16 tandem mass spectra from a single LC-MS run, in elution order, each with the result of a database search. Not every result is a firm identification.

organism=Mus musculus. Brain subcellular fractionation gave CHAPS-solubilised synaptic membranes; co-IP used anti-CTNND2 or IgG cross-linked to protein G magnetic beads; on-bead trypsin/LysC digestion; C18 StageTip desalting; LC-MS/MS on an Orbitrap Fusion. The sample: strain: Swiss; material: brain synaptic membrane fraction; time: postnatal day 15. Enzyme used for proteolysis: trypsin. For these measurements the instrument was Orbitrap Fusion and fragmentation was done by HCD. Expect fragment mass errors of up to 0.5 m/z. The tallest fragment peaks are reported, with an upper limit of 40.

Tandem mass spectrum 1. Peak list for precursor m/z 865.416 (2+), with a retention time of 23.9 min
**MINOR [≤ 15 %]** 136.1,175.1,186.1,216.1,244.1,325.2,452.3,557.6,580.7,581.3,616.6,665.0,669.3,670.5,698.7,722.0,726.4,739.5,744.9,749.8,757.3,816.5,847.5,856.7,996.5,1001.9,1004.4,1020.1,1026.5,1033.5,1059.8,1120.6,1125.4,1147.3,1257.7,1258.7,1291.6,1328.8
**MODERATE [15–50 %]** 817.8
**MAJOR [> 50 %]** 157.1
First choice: SSINAGSSWNQVQHSK
Match confidence: very likely, 90%
Formula: C72H112N24O26 | Monoisotopic mass: 1728.8180 Da | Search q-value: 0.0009 | From protein: Family with sequence similarity 217, member B (Fam217b, A2AJW5) | Organism: Mus musculus | Residues the ladder does not order: G6-S8, W9-N10, Q11-K16
Identified fragments: 157.1 -> b2-H2O+, 175.1 -> b2+, 581.3 -> y5-NH3+, 665.0 -> y12++, 722.0 -> y13++, 726.4 -> y6+, 856.7 -> prec-H2O++, 1004.4 -> b10+, 1026.5 -> y8+, 1257.7 -> y11+, 1328.8 -> y12+

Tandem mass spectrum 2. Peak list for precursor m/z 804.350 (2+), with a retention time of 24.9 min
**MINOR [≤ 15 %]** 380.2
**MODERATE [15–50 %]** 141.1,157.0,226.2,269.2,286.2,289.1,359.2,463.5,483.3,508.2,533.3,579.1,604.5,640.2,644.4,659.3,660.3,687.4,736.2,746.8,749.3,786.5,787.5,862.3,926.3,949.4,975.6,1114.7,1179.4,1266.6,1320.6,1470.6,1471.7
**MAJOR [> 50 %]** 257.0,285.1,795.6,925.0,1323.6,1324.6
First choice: HFGSTESITDEDGGR
Match confidence: near certain, 99%
Formula: C65H98N20O28 | Monoisotopic mass: 1606.6859 Da | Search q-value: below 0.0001 | From protein: Microtubule-associated serine/threonine-protein kinase 1 (Mast1, Q9R1L5) | Organism: Mus musculus | Residues the ladder does not order: T5-E6, T9-D10, E11-D12, G13-R15
Identified fragments: 157.0 -> y1-H2O+, 257.0 -> a2+, 285.1 -> b2+, 289.1 -> y3+, 533.3 -> y5+, 659.3 -> b6+, 749.3 -> y7+, 795.6 -> prec-H2O++, 862.3 -> y8+, 949.4 -> y9+, 1179.4 -> y11+, 1266.6 -> y12+, 1323.6 -> y13+, 1324.6 -> y13+ isotope, 1470.6 -> y14+

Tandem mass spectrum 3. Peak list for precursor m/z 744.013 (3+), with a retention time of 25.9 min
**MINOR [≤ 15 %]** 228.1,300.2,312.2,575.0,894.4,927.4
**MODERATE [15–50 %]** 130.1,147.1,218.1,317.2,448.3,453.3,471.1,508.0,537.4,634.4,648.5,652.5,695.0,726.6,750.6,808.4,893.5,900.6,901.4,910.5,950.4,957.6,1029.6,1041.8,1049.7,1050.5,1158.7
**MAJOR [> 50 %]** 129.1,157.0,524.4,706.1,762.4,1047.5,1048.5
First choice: MGQNGQDPVKQPGMGAADTEAK
Match confidence: near certain, 99%
Formula: C90H148N28O34S2 | Monoisotopic mass: 2229.0154 Da | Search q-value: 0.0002 | From protein: Protein piccolo (Pclo, Q9QYX7) | Organism: Mus musculus | Residues the ladder does not order: M1-Q3, G5-D7, P8-V9, K10-Q11, G15-A16, A17-D18, T19-E20
Identified fragments: 129.1 -> y1-H2O+, 147.1 -> y1+, 218.1 -> y2+, 300.2 -> b3-NH3+, 317.2 -> b3+, 448.3 -> y4+, 471.1 -> b5-NH3+, 524.4 -> y11++, 634.4 -> y6+, 652.5 -> y13++, 750.6 -> y15++, 762.4 -> y8+, 893.5 -> y9+, 894.4 -> y9+ isotope, 900.6 -> y18++, 927.4 -> b9+, 950.4 -> y10+, 957.6 -> y19++, 1047.5 -> y11+, 1048.5 -> y11+ isotope

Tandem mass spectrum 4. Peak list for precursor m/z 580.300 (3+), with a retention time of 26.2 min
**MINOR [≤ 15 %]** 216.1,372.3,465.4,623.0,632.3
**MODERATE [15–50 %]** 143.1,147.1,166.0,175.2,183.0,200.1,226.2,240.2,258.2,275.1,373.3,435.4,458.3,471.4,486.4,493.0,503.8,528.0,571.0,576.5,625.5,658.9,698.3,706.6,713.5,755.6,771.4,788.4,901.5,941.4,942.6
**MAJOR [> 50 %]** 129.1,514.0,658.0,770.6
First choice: AQPQFLIHQQSGEQK
Match confidence: very likely, 90%
Formula: C76H119N23O24 | Monoisotopic mass: 1737.8798 Da | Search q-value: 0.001 | From protein: MKIAA1223 protein (Ankrd50, Q5DTZ5) | Organism: Mus musculus | Residues the ladder does not order: A1-Q2, P3-Q4, F5-L6, H8-E13
Identified fragments: 129.1 -> y1-H2O+, 147.1 -> y1+, 200.1 -> b2+, 258.2 -> y2-NH3+, 275.1 -> y2+, 471.4 -> y8++, 514.0 -> y13+++, 528.0 -> y9++, 658.0 -> y11++, 770.6 -> y13++, 941.4 -> y8+, 942.6 -> y8+ isotope

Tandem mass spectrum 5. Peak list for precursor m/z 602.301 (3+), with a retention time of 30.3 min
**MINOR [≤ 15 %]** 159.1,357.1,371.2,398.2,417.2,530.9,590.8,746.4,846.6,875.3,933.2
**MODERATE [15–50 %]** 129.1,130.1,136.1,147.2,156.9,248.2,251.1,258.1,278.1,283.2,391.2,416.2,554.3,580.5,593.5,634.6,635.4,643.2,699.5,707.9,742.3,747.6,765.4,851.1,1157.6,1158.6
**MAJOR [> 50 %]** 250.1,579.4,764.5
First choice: NYLEQPGKECVQPATK
Match confidence: near certain, 99%
Formula: C78H125N21O26S | Monoisotopic mass: 1803.8825 Da | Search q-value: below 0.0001 | From protein: Sarcoplasmic/endoplasmic reticulum calcium ATPase 2 (Atp2a2, O55143) | Organism: Mus musculus | Residues the ladder does not order: N1-Y2, E4-Q5, G7-K8, C10-Q12, P13-A14
Identified fragments: 129.1 -> y1-H2O+, 136.1 -> Imm-Y, 147.2 -> y1+, 248.2 -> y2+, 250.1 -> a2+, 278.1 -> b2+, 391.2 -> b3+, 398.2 -> y4-H2O+, 416.2 -> y4+, 417.2 -> y4+ isotope, 530.9 -> y10++, 579.4 -> y11++, 643.2 -> y12++ or y6+, 707.9 -> y13++, 746.4 -> y7+, 764.5 -> y14++, 875.3 -> y8+, 1157.6 -> y11+, 1158.6 -> y11+ isotope

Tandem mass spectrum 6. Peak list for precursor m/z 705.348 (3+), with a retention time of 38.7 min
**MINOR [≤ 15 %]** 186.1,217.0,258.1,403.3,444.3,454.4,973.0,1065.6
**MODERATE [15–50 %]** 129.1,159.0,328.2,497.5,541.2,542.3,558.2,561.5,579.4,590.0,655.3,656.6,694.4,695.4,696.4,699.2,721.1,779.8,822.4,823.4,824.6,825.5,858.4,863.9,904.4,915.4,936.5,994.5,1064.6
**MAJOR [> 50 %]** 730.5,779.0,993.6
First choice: KWENPPPSNAGLEDFERK
Match confidence: near certain, 99%
Formula: C94H140N26O30 | Monoisotopic mass: 2113.0229 Da | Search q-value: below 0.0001 | From protein: cAMP-dependent protein kinase catalytic subunit beta (Prkacb, P68181) | Organism: Mus musculus | Residues the ladder does not order: K1-E3, P6-N9, G11-L12, F15-K18
Identified fragments: 129.1 -> y1-H2O+, 159.0 -> Imm-W, 328.2 -> b5++, 444.3 -> b3+, 497.5 -> y8++, 541.2 -> b4-NH3+, 558.2 -> b4+, 561.5 -> b10++, 579.4 -> y4+, 590.0 -> y10++ or b11++, 655.3 -> b5+, 694.4 -> y5+, 730.5 -> y13++, 779.0 -> y14++, 823.4 -> y6+, 824.6 -> y6+ isotope, 936.5 -> y7+ or b8+, 993.6 -> y8+, 994.5 -> y8+ isotope, 1064.6 -> y9+, 1065.6 -> y9+ isotope

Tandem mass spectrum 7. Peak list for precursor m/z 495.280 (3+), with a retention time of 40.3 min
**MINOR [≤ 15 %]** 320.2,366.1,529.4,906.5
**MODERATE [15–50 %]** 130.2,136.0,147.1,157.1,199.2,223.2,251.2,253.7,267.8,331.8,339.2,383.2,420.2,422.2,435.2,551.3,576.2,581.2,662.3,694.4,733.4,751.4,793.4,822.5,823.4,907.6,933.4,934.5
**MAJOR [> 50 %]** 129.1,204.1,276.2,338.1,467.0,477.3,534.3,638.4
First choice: EQIYKPHSIGALK
Match confidence: long shot, 35%
Not ruled out: KHISPVQALSEFK - long shot, 15%
Different peptides fit this precursor.
Identified fragments under the best match: 129.1 -> y1-H2O+, 136.0 -> Imm-Y, 147.1 -> y1+, 251.2 -> y5++, 267.8 -> b4++, 331.8 -> b5++, 534.3 -> b4+, 662.3 -> b5+, 822.5 -> y8+, 823.4 -> y8+ isotope

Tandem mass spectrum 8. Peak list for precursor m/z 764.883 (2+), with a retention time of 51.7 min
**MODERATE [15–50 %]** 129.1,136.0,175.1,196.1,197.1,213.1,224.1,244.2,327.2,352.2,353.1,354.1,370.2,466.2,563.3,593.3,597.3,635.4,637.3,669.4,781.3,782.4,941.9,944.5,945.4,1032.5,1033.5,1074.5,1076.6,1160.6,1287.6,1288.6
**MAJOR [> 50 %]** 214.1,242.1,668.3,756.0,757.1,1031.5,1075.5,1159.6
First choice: QLQQSYLAMYQR
Match confidence: near certain, 99%
Formula: C67H105N19O20S | Monoisotopic mass: 1527.7504 Da | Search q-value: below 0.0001 | From protein: Leucine zipper putative tumor suppressor 1 (Lzts1, P60853) | Organism: Mus musculus | Residues the ladder does not order: Q1-L2, Y10-Q11
Identified fragments: 136.0 -> Imm-Y, 175.1 -> y1+, 214.1 -> a2+, 224.1 -> b2-H2O+, 242.1 -> b2+, 352.2 -> b3-H2O+, 353.1 -> b3-NH3+, 370.2 -> b3+, 466.2 -> y3+, 597.3 -> y4+, 635.4 -> y10-H2O++, 668.3 -> y5+, 669.4 -> y5+ isotope, 756.0 -> prec-H2O++, 781.3 -> y6+, 782.4 -> y6+ isotope, 944.5 -> y7+, 945.4 -> y7+ isotope, 1031.5 -> y8+, 1032.5 -> y8+ isotope, 1159.6 -> y9+, 1160.6 -> y9+ isotope, 1287.6 -> y10+, 1288.6 -> y10+ isotope

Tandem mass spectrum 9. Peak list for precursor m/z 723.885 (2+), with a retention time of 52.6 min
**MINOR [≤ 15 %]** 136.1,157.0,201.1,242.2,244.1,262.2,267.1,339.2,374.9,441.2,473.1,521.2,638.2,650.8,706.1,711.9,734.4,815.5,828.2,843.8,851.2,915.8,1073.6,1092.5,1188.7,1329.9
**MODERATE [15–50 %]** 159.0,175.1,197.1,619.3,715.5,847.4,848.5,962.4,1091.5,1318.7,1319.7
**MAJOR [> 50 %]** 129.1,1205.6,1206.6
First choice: KINEDIDLMISR
Match confidence: near certain, 99%
Formula: C61H107N17O21S | Monoisotopic mass: 1445.7548 Da | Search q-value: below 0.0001 | From protein: Myocyte-specific enhancer factor 2C (Mef2c, Q8CFN5) | Organism: Mus musculus | Residues the ladder does not order: L8-I10
Identified fragments: 157.0 -> y1-H2O+, 175.1 -> y1+, 242.2 -> b2+, 244.1 -> y2-H2O+, 262.2 -> y2+, 339.2 -> b3-NH3+, 619.3 -> y5+, 650.8 -> y11-H2O++, 734.4 -> y6+, 847.4 -> y7+, 962.4 -> y8+, 1073.6 -> y9-H2O+, 1091.5 -> y9+, 1092.5 -> y9+ isotope, 1205.6 -> y10+, 1206.6 -> y10+ isotope, 1318.7 -> y11+, 1319.7 -> y11+ isotope

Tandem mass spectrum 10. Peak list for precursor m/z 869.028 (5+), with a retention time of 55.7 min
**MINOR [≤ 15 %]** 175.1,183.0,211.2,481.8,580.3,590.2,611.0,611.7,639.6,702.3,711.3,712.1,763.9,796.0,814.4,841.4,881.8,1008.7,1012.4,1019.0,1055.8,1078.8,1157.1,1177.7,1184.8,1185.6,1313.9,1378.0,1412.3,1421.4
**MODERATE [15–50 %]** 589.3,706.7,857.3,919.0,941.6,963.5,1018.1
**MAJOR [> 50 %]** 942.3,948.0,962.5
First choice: AQQSTERDGAPHLQAPPRPSEDAEGQSPLLSQPYIPSTER
Match confidence: very likely, 90%
Formula: C184H290N56O66 | Monoisotopic mass: 4340.1058 Da | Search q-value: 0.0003 | From protein: Nuclear receptor-binding factor 2 (Nrbf2, Q8VCQ3) | Organism: Mus musculus | Residues the ladder does not order: A1-H12, L13-Q14, P16-A23, P28-L29, S31-Q32, P33-Y34, P36-E39
Identified fragments: 175.1 -> y1+, 183.0 -> b2-NH3+, 481.8 -> y8++, 589.3 -> y5+, 590.2 -> y5+ isotope, 639.6 -> b12++, 702.3 -> y6+, 796.0 -> b15++, 814.4 -> b23+++, 857.3 -> b24+++, 919.0 -> b26+++, 941.6 -> y26+++, 948.0 -> b27+++, 962.5 -> y8+, 963.5 -> y8+ isotope, 1018.1 -> b29+++, 1055.8 -> b30+++, 1177.7 -> y10+, 1313.9 -> b25++, 1378.0 -> b26++, 1421.4 -> b27++

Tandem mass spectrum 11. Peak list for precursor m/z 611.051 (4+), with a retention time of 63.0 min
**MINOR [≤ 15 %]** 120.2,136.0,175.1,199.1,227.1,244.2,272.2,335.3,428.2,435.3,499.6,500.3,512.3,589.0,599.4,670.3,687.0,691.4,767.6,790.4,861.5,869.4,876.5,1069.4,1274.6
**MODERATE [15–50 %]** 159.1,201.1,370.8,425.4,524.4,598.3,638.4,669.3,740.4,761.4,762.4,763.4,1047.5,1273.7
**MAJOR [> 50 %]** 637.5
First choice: DRASPAAAEEAVPEWASCLKSPR
Match confidence: near certain, 99%
Formula: C104H165N31O35S | Monoisotopic mass: 2440.1805 Da | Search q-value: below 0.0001 | From protein: Synaptopodin (Synpo, Q8CC35) | Organism: Mus musculus | Residues the ladder does not order: D1-A6, S17-P22
Identified fragments: 159.1 -> Imm-W, 175.1 -> y1+, 244.2 -> a2+ or y4++, 272.2 -> y2+ or b2+, 335.3 -> b7++, 370.8 -> b8++, 425.4 -> y11+++, 435.3 -> b9++, 499.6 -> b10++, 524.4 -> y9++, 589.0 -> y10++, 598.3 -> b6+, 599.4 -> b6+ isotope, 637.5 -> y11++, 669.3 -> b7+, 670.3 -> b7+ isotope, 687.0 -> y12++, 740.4 -> b8+, 790.4 -> y7+, 861.5 -> y8+, 869.4 -> b9+, 1047.5 -> y9+, 1069.4 -> b11+, 1273.7 -> y11+, 1274.6 -> y11+ isotope

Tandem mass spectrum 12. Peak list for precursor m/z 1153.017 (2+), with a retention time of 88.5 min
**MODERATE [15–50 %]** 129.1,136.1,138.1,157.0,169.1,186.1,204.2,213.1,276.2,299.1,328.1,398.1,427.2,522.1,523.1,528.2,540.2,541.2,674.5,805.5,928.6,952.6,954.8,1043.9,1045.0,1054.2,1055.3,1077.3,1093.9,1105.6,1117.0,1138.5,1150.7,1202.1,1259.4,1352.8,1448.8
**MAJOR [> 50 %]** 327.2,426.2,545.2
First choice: FKVLADMFGEEESYNPDNVT
Match confidence: very likely, 90%
Formula: C102H149N23O36S | Monoisotopic mass: 2304.0256 Da | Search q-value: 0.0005 | From protein: Cadherin-12 (Cdh12, Q5RJH3) | Organism: Mus musculus | Residues the ladder does not order: F1-K2, V3-D6, G9-E10, E11-N15, P16-N18, V19-T20
Identified fragments: 136.1 -> Imm-Y, 276.2 -> b2+, 528.2 -> y5-NH3+, 541.2 -> b5-H2O+, 545.2 -> y5+, 674.5 -> b6+, 805.5 -> b7+, 952.6 -> b8+, 1043.9 -> b18++, 1138.5 -> b10+

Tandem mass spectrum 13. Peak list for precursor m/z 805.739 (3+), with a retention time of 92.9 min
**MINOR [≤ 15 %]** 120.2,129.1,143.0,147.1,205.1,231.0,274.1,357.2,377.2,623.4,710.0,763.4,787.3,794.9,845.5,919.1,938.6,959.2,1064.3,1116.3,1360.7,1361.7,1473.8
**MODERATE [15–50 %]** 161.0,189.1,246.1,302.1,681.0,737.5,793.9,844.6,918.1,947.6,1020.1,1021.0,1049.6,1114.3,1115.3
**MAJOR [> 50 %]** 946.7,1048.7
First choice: STMGFGFTIIGGDRPDEFLQVK
Match confidence: near certain, 99%
Formula: C109H167N27O33S | Monoisotopic mass: 2414.1940 Da | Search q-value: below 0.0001 | From protein: Membrane-associated guanylate kinase, WW and PDZ domain-containing protein 3 (Magi3, Q9EQJ9) | Organism: Mus musculus | Residues the ladder does not order: S1-T2, G11-D16, E17-Q20
Identified fragments: 120.2 -> Imm-F, 129.1 -> y1-H2O+, 147.1 -> y1+, 161.0 -> a2+, 189.1 -> b2+, 246.1 -> y2+, 302.1 -> b3-H2O+, 357.2 -> y3-NH3+, 377.2 -> b4+, 681.0 -> y12++, 737.5 -> y13++, 763.4 -> y6+, 793.9 -> y14++, 844.6 -> y15++, 918.1 -> y16++, 946.7 -> y17++, 1020.1 -> y18++, 1048.7 -> y19++, 1114.3 -> y20++, 1360.7 -> y12+, 1361.7 -> y12+ isotope, 1473.8 -> y13+

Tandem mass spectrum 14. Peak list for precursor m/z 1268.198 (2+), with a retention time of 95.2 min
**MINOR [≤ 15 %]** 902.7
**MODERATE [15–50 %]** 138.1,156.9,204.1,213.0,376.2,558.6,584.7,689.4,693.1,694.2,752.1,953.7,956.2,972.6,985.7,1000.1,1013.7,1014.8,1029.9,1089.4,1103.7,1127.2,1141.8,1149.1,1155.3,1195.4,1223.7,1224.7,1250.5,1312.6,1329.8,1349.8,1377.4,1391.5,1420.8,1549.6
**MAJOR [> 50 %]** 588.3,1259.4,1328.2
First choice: ERPISLGIFPLPAGDGLLTPDTQK
Match confidence: very likely, 90%
Formula: C115H187N29O35 | Monoisotopic mass: 2534.3744 Da | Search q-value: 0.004 | From protein: C-Jun-amino-terminal kinase-interacting protein 4 (Spag9, Q58A65) | Organism: Mus musculus | Residues the ladder does not order: E1-F9, P10-L11, P12-D15, G16-L18, P20-D21, T22-K24
Identified fragments: 376.2 -> y3+, 588.3 -> y5+, 689.4 -> y6+, 972.6 -> y9+, 985.7 -> a9+, 1013.7 -> b9+, 1014.8 -> b9+ isotope, 1223.7 -> b11+, 1224.7 -> b11+ isotope, 1259.4 -> prec-H2O++, 1312.6 -> y13+

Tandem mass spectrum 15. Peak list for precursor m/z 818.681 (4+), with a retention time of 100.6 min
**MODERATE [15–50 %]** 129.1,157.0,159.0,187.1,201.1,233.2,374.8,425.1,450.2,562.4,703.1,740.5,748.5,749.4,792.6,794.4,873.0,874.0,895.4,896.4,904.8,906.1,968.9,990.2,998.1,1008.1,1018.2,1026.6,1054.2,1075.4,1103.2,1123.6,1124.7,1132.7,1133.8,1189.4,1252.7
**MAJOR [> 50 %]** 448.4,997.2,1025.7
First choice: LHGGTPANFLDVGGGATVQQVTEAFKLITSDK
Match confidence: very likely, 90%
Formula: C145H231N39O47 | Monoisotopic mass: 3270.6885 Da | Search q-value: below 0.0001 | From protein: Succinate--CoA ligase [ADP-forming] subunit beta, mitochondrial (Sucla2, Q9Z2I9) | Organism: Mus musculus | Residues the ladder does not order: L1-H2, G3-N8, G15-A16, T17-Q19, Q20-V21, T22-I28, T29-K32
Identified fragments: 129.1 -> y1-H2O+, 233.2 -> b2-H2O+, 374.8 -> b8++, 448.4 -> b9++, 450.2 -> y4+, 562.4 -> b11++, 740.5 -> y13++, 748.5 -> b8+, 749.4 -> b8+ isotope, 895.4 -> b9+, 896.4 -> b9+ isotope, 904.8 -> y16++, 968.9 -> y18++, 997.2 -> y19++, 1008.1 -> y30+++, 1025.7 -> y20++, 1075.4 -> y21++, 1123.6 -> b11+, 1124.7 -> b11+ isotope, 1132.7 -> y22++, 1189.4 -> y23++, 1252.7 -> y11+

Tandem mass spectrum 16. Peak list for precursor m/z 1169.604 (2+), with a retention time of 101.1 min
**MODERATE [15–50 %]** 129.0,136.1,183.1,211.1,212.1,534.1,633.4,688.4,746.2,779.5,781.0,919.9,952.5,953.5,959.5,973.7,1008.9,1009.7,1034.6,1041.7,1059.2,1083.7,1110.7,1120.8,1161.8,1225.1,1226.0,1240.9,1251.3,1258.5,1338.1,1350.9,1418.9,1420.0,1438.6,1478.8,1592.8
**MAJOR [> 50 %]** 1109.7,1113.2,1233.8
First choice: KFEEVINQETFWVASEILR
Match confidence: very likely, 90%
Formula: C108H164N26O32 | Monoisotopic mass: 2337.2005 Da | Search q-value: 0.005 | From protein: Rap guanine nucleotide exchange factor 2 (Rapgef2, Q8CHG7) | Organism: Mus musculus | Residues the ladder does not order: K1-E4, E9-T10, W12-V13, A14-R19
Identified fragments: 534.1 -> b4+, 633.4 -> b5+, 688.4 -> y6+, 746.2 -> b6+, 973.7 -> y8+, 1120.8 -> y9+, 1350.9 -> y11+, 1478.8 -> y12+, 1592.8 -> y13+